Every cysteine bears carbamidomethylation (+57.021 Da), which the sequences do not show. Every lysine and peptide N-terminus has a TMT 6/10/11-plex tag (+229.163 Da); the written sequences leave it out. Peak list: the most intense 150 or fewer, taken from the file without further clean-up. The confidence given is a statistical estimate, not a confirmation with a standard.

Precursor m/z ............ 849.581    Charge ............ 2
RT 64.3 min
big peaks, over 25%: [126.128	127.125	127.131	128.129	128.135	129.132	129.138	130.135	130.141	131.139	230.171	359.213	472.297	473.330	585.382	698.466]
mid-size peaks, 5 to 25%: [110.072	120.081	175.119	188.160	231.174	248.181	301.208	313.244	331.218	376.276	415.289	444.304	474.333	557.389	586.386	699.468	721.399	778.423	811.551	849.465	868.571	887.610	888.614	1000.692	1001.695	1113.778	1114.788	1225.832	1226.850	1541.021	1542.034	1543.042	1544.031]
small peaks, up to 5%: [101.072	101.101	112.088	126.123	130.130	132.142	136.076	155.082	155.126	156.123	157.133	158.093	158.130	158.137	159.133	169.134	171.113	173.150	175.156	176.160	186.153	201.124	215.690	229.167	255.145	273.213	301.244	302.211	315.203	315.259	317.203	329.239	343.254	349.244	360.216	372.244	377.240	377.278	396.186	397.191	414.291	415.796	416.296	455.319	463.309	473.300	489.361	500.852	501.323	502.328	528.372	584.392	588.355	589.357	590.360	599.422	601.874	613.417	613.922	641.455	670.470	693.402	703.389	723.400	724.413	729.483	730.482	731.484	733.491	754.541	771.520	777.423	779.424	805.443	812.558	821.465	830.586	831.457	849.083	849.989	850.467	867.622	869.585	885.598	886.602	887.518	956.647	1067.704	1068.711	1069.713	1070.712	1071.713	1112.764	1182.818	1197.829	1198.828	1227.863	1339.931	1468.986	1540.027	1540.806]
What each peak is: reporter at 126.123 | reporter at 126.128 | reporter at 127.125 | reporter at 127.131 | reporter at 128.129 | reporter at 128.135 | reporter at 129.132 | reporter at 129.138 | reporter at 130.130 | reporter at 130.135 | reporter at 130.141 | reporter at 131.139 | reporter+i at 132.142 | LG internal at 171.113 | intact tag at 230.171 | intact tag+i at 231.174 | a1 at 331.218 | b1 at 359.213 | b1+i at 360.216 | y1 at 376.276 | y1+i at 377.278 | GK internal at 415.289 | GK internal+i at 416.296 | y4^2 at 444.304 | y2-H2O at 455.319 | b2 at 472.297 | b2+i at 473.300 | y2 at 473.330 | y2+i at 474.333 | y5^2 at 500.852 | LGK internal at 528.372 | y6^2 at 557.389 | b3 at 585.382 | b3+i at 586.386 | b7^2 at 613.417 | b7^2+i at 613.922 | LLGK internal at 641.455 | y8^2 at 670.470 | b4 at 698.466 | b4+i at 699.468 | b5 at 811.551 | b5+i at 812.558 | y3 at 830.586 | b6 at 868.571 | y4 at 887.610 | y4+i at 888.614 | y5 at 1000.692 | y5+i at 1001.695 | y6 at 1113.778 | y6+i at 1114.788 | a7 at 1197.829 | a7+i at 1198.828 | b7 at 1225.832 | y7 at 1226.850 | y7+i at 1227.863 | y8 at 1339.931
Rank 1: ELILLGKPK
Estimated confidence: 99%
Modified residues: only the fixed ones
Elemental formula: C72[13C]12H147N14[15N]3O18
Bonds covered: 8 of 8
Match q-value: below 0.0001

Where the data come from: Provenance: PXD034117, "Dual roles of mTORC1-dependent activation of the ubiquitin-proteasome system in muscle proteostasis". Organism(s): Mus musculus. Conditions of this sample: material: skeletal muscle. The digestion used trypsin. Spectra were acquired on Q Exactive HF.